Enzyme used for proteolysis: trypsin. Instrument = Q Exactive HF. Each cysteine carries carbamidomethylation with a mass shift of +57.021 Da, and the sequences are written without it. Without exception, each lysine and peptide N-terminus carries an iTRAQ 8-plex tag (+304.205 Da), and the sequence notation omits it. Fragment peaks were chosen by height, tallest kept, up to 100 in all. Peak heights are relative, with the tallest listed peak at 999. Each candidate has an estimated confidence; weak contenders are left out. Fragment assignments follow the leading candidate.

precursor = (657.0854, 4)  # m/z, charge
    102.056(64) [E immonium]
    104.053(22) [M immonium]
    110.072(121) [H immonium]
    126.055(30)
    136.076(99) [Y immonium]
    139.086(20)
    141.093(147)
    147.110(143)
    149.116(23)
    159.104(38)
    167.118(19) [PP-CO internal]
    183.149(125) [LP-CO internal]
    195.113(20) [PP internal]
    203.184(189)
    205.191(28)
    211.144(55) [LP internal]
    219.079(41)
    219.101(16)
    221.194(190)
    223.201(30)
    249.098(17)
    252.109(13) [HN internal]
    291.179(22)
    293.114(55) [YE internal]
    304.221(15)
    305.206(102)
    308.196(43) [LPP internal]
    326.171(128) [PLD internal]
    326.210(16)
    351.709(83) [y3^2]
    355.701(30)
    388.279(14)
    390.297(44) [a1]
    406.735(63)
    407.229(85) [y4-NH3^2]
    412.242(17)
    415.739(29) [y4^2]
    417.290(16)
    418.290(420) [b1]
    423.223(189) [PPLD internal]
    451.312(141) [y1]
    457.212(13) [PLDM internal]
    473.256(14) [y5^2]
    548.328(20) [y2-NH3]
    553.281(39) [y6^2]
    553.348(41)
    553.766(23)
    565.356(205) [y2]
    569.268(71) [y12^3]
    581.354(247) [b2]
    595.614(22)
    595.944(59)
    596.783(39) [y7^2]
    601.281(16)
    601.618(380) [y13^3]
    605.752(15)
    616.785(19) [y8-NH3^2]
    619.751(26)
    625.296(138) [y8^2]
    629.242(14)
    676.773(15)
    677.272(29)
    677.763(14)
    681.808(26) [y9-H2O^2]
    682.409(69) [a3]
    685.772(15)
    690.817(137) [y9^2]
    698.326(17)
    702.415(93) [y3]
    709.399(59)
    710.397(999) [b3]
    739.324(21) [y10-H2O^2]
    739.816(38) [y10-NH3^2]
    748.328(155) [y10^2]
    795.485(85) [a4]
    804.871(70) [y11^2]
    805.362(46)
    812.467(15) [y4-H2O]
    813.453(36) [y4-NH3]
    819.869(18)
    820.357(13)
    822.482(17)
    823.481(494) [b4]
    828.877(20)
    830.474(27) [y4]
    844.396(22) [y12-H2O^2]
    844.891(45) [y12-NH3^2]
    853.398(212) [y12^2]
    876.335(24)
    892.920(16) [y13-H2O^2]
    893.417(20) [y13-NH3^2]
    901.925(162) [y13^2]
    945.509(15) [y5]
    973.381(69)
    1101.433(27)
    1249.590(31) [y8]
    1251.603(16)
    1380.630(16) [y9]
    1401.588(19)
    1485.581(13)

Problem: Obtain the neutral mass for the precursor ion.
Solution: By the relation M = (m/z − 1.00728) × 4, M is 2624.312 Da.

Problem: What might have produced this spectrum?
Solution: LYELPPLDMGSCDQHNK
Estimated probability: 99%
Other candidates: nothing close

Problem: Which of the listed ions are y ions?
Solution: y1, y2, y3, y4, y5, y6, y7, y8, y9, y10, y11, y12 and y13.